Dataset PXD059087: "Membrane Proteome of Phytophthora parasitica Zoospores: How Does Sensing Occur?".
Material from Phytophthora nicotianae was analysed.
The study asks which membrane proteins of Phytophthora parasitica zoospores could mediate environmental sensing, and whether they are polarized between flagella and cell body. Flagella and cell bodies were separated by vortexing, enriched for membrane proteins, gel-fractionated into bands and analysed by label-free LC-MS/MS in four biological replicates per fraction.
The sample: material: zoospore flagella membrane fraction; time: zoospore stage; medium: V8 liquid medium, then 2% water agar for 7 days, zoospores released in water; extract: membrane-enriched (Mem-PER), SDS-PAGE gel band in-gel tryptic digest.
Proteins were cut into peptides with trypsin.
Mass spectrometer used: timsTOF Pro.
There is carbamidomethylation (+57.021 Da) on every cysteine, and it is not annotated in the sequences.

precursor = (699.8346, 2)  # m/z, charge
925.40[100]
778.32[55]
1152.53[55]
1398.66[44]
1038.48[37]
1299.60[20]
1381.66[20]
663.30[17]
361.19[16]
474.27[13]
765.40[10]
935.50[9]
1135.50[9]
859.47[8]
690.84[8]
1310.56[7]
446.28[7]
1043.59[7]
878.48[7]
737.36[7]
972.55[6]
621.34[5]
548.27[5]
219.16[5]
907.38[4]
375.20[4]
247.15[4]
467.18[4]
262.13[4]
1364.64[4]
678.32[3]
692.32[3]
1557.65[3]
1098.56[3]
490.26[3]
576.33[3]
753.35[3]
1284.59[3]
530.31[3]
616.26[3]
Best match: VFNLFDDDQTGK (firm)
PTMs: none | Molecular formula: C62H91N15O22 | Calculated mass: 1397.6463 Da | Precursor error: +6.0 ppm | Intensity explained: 74% | Cleavages seen: 7 of 11 | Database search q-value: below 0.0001 | Organism: Phytophthora nicotianae | Observed mass: 1397.655 Da | Order not fixed by the main ion series: D8-K12
Fragment matches:
548.27  y5
663.30  y6
778.32  y7
925.40  y8
1038.48  y9
1152.53  y10
1299.60  y11
247.15  b2
361.19  b3
474.27  b4
621.34  b5
907.38  y8-H2O
1135.50  y10-NH3
446.28  a4
1398.66  p
375.20  int(FNL)